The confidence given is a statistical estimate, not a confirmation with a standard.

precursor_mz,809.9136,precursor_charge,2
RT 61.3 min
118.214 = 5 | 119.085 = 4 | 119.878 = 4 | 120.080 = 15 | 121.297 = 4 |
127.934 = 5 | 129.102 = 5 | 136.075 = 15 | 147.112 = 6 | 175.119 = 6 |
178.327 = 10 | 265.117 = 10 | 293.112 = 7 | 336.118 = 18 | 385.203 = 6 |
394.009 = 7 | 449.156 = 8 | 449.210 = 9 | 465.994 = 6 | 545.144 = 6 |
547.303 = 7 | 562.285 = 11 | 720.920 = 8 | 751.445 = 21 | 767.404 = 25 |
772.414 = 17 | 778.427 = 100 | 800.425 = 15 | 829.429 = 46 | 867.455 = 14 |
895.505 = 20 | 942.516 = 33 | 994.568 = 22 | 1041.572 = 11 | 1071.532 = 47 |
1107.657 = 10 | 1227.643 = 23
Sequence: EYVGEVIGPQPFQR
Reliability: 0.99
Runners-up: nothing close
PTMs: none
Elemental formula: C74H111N19O22
Explained intensity: 34%
Backbone bonds with an ion: 9 of 13
Observed mass: 1617.813 Da
Residues whose order the peaks leave open: E1-Y2, P9-Q10, P11-Q13
Peaks accounted for: immonium F = 120.080, immonium Y = 136.075, y1 = 175.119, a2 = 265.117, b2 = 293.112, b4 = 449.210, y4 = 547.303, y6 = 772.414, y7 = 829.429, y8 = 942.516, y9 = 1041.572, y11 = 1227.643

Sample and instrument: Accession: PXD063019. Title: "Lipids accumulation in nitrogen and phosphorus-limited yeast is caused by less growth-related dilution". The study's record names Yarrowia lipolytica and Rhodotorula toruloides. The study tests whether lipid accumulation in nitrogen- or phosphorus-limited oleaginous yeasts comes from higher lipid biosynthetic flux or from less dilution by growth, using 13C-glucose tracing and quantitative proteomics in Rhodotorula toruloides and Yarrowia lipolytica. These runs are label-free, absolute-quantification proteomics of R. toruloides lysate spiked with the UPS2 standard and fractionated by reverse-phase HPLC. The sample: strain: IFO0880; material: cells; method: label-free data-dependent acquisition, Orbitrap Fusion Lumos. Protease used: trypsin. Precursors were fragmented using HCD.